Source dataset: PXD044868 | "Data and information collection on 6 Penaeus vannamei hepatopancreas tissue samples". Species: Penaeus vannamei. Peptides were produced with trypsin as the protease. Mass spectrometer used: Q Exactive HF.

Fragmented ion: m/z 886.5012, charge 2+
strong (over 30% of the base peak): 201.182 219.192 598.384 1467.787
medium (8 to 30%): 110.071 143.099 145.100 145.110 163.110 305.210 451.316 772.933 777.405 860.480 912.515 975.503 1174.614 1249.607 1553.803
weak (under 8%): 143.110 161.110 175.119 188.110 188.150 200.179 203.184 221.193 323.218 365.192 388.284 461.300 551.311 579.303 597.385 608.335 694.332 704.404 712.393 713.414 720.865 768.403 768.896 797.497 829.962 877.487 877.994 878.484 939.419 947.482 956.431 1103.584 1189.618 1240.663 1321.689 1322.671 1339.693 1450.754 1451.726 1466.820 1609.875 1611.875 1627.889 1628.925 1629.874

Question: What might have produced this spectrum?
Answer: LNHK(itraq8)DFDFK(itraq8)
P(correct): 99%

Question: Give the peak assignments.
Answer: y1 at 451.32, y2 at 598.38, y3 at 713.41, y4 at 860.48, y5 at 975.50, y6^2 at 704.40, y7^2 at 772.93, y8^2 at 829.96, b3 at 365.19, b4 at 797.50, b5 at 912.52, b7 at 1174.61, b8 at 1321.69, b7-NH3^2 at 579.30, parent-H2O^2 at 877.49, parent-NH3^2 at 877.99, imm. H at 110.07, whole tag at 305.21

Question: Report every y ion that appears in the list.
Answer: y1, y2, y3, y4, y5, y6, y7 and y8.